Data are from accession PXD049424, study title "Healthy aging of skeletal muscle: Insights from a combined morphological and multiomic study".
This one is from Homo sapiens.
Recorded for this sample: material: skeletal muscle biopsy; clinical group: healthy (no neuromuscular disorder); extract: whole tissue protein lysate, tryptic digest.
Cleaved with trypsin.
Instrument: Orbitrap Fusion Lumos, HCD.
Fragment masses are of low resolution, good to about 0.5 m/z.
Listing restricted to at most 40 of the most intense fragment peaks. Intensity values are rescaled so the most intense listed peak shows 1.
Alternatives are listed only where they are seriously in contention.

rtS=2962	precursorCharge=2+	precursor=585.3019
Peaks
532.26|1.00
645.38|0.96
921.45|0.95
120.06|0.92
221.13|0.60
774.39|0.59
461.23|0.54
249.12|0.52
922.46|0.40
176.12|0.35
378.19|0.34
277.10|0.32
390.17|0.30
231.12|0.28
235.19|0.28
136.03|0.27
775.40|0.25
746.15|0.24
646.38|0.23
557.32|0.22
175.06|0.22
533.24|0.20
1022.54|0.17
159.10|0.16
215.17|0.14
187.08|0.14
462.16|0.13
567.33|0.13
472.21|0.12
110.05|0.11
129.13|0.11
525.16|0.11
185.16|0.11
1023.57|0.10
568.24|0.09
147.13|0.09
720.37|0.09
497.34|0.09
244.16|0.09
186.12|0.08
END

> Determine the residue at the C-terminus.
R, that is, arginine.

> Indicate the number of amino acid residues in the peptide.
Length: 10 residues.

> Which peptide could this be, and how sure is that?
FTFELAASQR (99%)

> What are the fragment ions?
175.06 -> y1 +R, 390.17 -> y3 +SQ, 461.23 -> y4 +A, 532.26 -> y5 +A, 645.38 -> y6 +L, 774.39 -> y7 +E, 921.45 -> y8 +F, 1022.54 -> y9 +T, 249.12 -> b2 +FT, 525.16 -> b4 +FE, 231.12 -> b2-H2O, 378.19 -> b3-H2O, 221.13 -> a2, 462.16 -> y4 M+1, 533.24 -> y5 M+1, 646.38 -> y6 M+1, 775.40 -> y7 M+1, 922.46 -> y8 M+1, 1023.57 -> y9 M+1

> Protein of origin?
Myozenin-3 (MYOZ3, Q8TDC0), residues 62 to 71.

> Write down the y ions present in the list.
y1, y3, y4, y5, y6, y7, y8 and y9.

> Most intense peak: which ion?
The peak at m/z 532.26 comes from y5, that is, the last 5 residues (AASQR), charge 1+.

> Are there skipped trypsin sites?
No missed cleavages.